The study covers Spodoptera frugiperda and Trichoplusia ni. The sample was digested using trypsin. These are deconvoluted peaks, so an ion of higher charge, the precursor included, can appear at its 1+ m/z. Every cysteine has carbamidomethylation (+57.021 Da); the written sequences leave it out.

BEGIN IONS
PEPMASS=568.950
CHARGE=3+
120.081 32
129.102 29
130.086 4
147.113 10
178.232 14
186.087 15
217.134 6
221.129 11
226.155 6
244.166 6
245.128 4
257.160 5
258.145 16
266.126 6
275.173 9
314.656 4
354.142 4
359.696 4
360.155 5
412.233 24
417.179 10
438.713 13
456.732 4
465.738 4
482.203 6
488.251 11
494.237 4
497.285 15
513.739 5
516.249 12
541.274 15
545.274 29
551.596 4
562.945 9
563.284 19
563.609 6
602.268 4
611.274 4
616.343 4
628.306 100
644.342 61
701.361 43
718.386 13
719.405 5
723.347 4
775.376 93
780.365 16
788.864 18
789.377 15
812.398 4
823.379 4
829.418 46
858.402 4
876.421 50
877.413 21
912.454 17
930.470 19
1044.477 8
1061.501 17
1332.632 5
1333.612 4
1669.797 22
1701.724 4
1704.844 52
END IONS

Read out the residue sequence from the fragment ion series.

Precursor (3+) at m/z 568.950: neutral mass 1703.828 Da.

With water plus a proton (19.018) as the starting point, the y ladder from the C-terminus reads:
y1 147.113: +128.095 = K
y2 275.173: +128.060 = Q
y3 412.233: +137.060 = H
y4 541.274: +129.041 = E
y5 628.306: +87.032 = S
y6 775.376: +147.070 = F
y7 876.421: +101.045 = T
y9 1061.501: +185.080 = a gap that may be A + N, or G + Q (this step gives no order)
y? 1332.632: +271.131 = a gap that may be D + R (this step gives no order)
Gap between the last y ion and the whole peptide (MH+): 372.20 = an unresolved gap

The b-ion series, read from the N-terminus, with a start of 1.007 (one proton):
b2 226.155: +225.148 = a gap that may be K + P (this step gives no order)
b4 488.251: +262.096 = a gap that may be D + F, or M + M (this step gives no order)
b5 545.274: +57.023 = G
b6 644.342: +99.068 = V
b7 701.361: +57.019 = G
b8 829.418: +128.057 = Q
b9 930.470: +101.052 = T

Given the precursor mass, the b ion at 226.155 and the y ion at 1332.632 break bonds that are 147.06 apart: F
Given the precursor mass, the b ion at 488.251 and the y ion at 1332.632 break bonds that are 115.04 apart: D

Together the steps give <225.148>FDGVGQTFSEHQK, with each open stretch written as its mass.

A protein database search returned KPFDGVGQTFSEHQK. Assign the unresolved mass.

225.148 Da is KP, whose residues add up to 225.148.
Peptide mass: 1703.827 Da (calculated).

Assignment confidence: 0.99
Ion assignments: imm(F) at 120.08 | y1-H2O at 129.10 | y1-NH3 at 130.09 | y1 at 147.11 | internal GQ at 186.09 | internal PF-CO at 217.13 | b2 at 226.16 | internal PF at 245.13 | y2-H2O at 257.16 | y2-NH3 at 258.15 | internal HQ at 266.13 | y2 at 275.17 | y5^2 at 314.66 | internal SEH at 354.14 | internal PFD at 360.16 | y3 at 412.23 | internal PFDG at 417.18 | y7^2 at 438.71 | b9-H2O^2 at 456.73 | b9^2 at 465.74 | internal SEHQ at 482.20 | b4 at 488.25 | internal PFDGV at 516.25 | y4 at 541.27 | b5 at 545.27 | precursor-H2O^3 at 562.95 | y5-NH3 at 611.27 | a6 at 616.34 | y5 at 628.31 | b6 at 644.34 | b7 at 701.36 | y6 at 775.38 | y14-NH3^2 at 780.37 | b8-NH3 at 812.40 | b8 at 829.42 | y7 at 876.42 | b9-H2O at 912.45 | b9 at 930.47 | y9-NH3 at 1044.48 | y9 at 1061.50 | y12 at 1332.63 | precursor at 1704.84